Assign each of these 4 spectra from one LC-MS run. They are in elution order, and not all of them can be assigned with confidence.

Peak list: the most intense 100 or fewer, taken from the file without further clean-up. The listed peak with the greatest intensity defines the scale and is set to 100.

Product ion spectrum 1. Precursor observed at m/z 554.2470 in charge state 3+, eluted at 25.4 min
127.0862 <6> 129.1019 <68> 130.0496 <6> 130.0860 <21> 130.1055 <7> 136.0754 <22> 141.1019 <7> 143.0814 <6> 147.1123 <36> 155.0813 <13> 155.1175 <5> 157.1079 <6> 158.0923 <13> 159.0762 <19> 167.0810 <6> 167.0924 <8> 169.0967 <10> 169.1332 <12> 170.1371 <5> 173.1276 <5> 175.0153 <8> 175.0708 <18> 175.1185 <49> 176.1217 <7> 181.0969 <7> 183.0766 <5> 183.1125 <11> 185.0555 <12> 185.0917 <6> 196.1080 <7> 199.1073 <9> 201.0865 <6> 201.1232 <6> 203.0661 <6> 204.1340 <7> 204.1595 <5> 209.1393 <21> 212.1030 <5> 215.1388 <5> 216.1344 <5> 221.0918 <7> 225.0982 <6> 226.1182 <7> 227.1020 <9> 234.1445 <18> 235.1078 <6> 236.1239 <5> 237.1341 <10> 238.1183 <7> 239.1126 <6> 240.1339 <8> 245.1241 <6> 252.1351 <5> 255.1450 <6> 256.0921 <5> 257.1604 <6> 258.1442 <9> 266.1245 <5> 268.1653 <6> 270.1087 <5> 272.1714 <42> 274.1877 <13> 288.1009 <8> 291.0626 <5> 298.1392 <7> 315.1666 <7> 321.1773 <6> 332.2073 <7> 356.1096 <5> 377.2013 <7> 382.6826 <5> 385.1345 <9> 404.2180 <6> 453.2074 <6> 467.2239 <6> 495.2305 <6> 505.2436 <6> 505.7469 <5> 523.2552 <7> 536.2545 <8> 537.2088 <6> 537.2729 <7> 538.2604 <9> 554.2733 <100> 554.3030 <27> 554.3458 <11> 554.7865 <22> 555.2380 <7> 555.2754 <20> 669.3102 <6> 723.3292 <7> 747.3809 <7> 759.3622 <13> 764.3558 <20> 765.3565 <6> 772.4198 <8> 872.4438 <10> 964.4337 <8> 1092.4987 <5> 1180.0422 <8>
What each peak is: {"175.1185": "y1", "136.0754": "imm Y", "764.3558": "y6", "175.0708": "a2", "158.0923": "y1-17", "185.0555": "b2-18", "538.2604": "y4", "964.4337": "y8", "176.1217": "y1 13C", "203.0661": "b2", "467.2239": "y3", "157.1079": "y1-18", "765.3565": "y6 13C", "382.6826": "y6^2", "1092.4987": "y9", "256.0921": "b3-18"}
Peptide: DSAASHQAEPEAYER, very high, 99%
Calculated monoisotopic mass: 1659.7125 Da; Explained intensity: 18%; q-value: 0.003

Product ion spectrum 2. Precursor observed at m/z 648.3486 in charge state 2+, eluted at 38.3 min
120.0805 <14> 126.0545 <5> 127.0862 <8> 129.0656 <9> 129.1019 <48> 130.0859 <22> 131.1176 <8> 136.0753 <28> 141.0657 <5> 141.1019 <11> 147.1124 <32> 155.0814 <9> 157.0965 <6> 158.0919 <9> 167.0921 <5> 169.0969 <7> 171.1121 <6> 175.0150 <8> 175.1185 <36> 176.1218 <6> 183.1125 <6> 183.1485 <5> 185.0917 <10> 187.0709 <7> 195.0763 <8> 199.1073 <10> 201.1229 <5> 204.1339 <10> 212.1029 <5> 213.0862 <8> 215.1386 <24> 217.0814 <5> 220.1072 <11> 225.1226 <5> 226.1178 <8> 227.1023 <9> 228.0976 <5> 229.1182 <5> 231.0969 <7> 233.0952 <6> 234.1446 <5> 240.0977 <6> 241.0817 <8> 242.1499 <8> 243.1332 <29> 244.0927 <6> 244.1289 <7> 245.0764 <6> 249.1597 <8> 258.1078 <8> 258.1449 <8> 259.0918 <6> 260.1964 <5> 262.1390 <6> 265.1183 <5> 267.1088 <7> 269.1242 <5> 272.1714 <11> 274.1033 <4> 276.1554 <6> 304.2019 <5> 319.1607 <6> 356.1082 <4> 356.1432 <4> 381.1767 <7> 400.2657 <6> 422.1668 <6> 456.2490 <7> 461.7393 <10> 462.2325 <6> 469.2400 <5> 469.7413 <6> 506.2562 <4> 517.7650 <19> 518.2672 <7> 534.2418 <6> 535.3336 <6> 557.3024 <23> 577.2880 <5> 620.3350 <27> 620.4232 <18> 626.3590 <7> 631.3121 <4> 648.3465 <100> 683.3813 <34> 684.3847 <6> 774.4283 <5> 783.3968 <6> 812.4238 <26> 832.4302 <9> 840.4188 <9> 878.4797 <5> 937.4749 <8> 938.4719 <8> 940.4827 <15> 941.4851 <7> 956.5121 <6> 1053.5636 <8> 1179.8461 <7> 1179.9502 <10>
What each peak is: {"648.3465": "precursor^2", "175.1185": "y1", "683.3813": "y6", "243.1332": "b2", "812.4238": "y7", "215.1386": "a2", "940.4827": "y8", "272.1714": "y2", "461.7393": "y8-18^2", "158.0919": "y1-17", "1053.5636": "y9", "941.4851": "y8 13C", "626.3590": "y5", "462.2325": "y8-17^2", "684.3847": "y6 13C", "176.1218": "y1 13C", "400.2657": "y3", "225.1226": "b2-18"}
Peptide: LELQEGPEKPR, very high, 99%
Calculated monoisotopic mass: 1294.6881 Da; Explained intensity: 33%; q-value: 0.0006

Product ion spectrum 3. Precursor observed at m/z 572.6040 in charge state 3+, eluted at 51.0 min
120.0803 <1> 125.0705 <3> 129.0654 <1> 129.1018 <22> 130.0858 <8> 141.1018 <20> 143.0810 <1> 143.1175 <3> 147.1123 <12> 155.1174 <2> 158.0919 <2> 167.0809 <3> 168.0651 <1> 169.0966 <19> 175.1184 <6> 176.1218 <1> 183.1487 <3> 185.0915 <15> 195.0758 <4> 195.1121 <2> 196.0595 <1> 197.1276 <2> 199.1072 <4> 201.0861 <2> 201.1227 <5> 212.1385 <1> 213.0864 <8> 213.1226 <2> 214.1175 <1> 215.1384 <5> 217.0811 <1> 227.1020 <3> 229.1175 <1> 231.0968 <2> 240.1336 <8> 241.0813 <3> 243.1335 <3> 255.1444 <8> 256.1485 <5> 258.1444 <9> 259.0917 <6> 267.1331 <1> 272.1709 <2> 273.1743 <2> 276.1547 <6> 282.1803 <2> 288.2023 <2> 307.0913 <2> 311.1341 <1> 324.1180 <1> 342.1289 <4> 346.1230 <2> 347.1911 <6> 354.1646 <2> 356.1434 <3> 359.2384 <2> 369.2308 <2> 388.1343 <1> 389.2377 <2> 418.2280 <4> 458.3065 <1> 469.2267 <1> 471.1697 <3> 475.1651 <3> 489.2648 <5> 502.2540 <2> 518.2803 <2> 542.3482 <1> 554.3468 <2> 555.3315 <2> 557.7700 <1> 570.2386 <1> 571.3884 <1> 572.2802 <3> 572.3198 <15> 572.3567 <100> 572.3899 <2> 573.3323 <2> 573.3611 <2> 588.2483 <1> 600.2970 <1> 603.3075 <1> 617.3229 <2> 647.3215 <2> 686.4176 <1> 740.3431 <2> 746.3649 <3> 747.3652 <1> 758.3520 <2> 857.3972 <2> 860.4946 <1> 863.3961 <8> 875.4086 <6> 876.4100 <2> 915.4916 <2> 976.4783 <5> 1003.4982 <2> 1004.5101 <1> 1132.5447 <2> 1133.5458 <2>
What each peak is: {"129.1018": "y1-18", "185.0915": "a2", "147.1123": "y1", "258.1444": "y2-18", "130.0858": "y1-17", "213.0864": "b2", "347.1911": "y3", "276.1547": "y2", "875.4086": "y8", "489.2648": "y5", "418.2280": "y4", "195.0758": "b2-18", "342.1289": "b3", "746.3649": "y7", "356.1434": "PEE internal", "471.1697": "b4", "1003.4982": "y9", "502.2540": "y9^2", "617.3229": "y6", "1132.5447": "y10", "876.4100": "y8 13C", "857.3972": "y8-18", "1133.5458": "y10 13C", "600.2970": "y6-17", "324.1180": "b3-18", "557.7700": "y10-18^2", "469.2267": "PEEI internal", "747.3652": "y7 13C", "214.1175": "AAA internal", "1004.5101": "y9 13C"}
Peptide: DPEEIEKEEQAAAEK, very high, 99%
Calculated monoisotopic mass: 1714.7897 Da; Explained intensity: 31%; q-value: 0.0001

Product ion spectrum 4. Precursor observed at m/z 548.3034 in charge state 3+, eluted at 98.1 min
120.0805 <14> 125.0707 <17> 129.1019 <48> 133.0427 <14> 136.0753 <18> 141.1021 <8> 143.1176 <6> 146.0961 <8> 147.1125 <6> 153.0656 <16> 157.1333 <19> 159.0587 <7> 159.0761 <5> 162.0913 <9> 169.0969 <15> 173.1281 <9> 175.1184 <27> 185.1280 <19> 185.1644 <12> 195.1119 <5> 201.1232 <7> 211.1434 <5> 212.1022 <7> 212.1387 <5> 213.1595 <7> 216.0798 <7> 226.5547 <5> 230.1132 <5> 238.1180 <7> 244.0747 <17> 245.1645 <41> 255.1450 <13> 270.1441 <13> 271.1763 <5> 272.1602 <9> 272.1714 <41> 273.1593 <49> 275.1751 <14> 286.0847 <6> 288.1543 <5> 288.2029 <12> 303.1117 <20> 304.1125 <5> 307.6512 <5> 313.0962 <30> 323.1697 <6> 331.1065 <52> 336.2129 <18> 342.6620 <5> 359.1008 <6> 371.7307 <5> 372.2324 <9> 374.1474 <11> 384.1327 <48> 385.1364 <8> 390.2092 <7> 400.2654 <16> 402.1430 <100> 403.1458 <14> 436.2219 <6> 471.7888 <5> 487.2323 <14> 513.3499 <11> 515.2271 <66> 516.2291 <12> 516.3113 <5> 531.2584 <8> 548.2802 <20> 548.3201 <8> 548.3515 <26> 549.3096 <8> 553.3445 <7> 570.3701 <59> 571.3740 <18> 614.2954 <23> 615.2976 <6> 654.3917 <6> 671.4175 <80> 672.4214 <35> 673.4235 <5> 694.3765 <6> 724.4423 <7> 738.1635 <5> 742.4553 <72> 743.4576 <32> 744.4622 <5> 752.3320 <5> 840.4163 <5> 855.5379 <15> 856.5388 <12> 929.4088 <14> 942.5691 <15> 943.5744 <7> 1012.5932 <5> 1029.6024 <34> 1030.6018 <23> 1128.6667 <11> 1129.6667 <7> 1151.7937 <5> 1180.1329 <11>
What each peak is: {"1029.6024": "y10", "175.1184": "y1", "614.2954": "b6", "1030.6018": "y10 13C", "942.5691": "y9", "288.2029": "y2", "943.5744": "y9 13C", "615.2976": "b6 13C", "471.7888": "y9^2", "271.1763": "a3"}
Peptide: QLGMSPSQSGLLVGIR, low, 45% or other, low, 55%

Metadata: Material from Homo sapiens was analysed. The study characterises S656, a molecular glue degrader that drives CRL4-dependent degradation of cyclin K, found in a phenotypic screen of primary acute myeloid leukemia specimens. Whole-proteome mass spectrometry compared OCI-AML5 cells treated for 5 hours with 8 µM S656 or DMSO vehicle in biological triplicate. Sample conditions: strain: OCI-AML5; material: cells. Proteolytic enzyme: trypsin. MS/MS on Q Exactive HF, fragmentation by HCD.